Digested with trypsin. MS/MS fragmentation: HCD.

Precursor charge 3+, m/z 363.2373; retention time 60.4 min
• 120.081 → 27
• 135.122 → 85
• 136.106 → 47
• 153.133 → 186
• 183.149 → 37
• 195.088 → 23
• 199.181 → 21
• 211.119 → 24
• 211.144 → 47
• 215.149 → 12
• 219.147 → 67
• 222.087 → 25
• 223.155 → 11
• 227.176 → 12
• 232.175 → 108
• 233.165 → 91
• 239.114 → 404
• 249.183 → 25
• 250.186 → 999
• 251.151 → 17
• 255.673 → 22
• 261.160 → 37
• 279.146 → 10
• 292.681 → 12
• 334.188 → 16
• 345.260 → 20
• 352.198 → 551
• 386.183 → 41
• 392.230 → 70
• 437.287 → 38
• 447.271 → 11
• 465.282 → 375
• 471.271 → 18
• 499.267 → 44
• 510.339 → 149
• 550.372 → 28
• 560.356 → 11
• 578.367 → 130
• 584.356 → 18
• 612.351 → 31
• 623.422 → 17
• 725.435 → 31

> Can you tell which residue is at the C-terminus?
Lysine (K).

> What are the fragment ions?
120.081	imm(F)
135.122	y1-H2O
136.106	y1-NH3
153.133	y1
183.149	internal LP-CO
199.181	internal IL-CO
211.119	a2
211.144	internal LP
223.155	internal HI-CO
227.176	internal IL
232.175	y2-H2O
233.165	internal LF-CO
239.114	b2
250.186	y2
251.151	internal HI
255.673	y4²⁺
261.160	internal LF
334.188	b3-H2O
345.260	y3-H2O
352.198	b3
437.287	a4
447.271	b4-H2O
465.282	b4
510.339	y4
550.372	a5
560.356	b5-H2O
578.367	b5
623.422	y5
725.435	b6

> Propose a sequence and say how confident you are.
{"THILLFLPK(+6.02)": "near certain"}

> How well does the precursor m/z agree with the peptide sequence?
m/z (calc) = 363.2372; error = +0.4 ppm.

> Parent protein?
Protein disulfide-isomerase (P4HB, P07237), residues 255 to 263.

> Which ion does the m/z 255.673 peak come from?
m/z 255.673 is due to y4²⁺, that is, the last 4 residues (FLPK), charge 2+.

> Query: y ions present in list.
y1, y2, y4 and y5.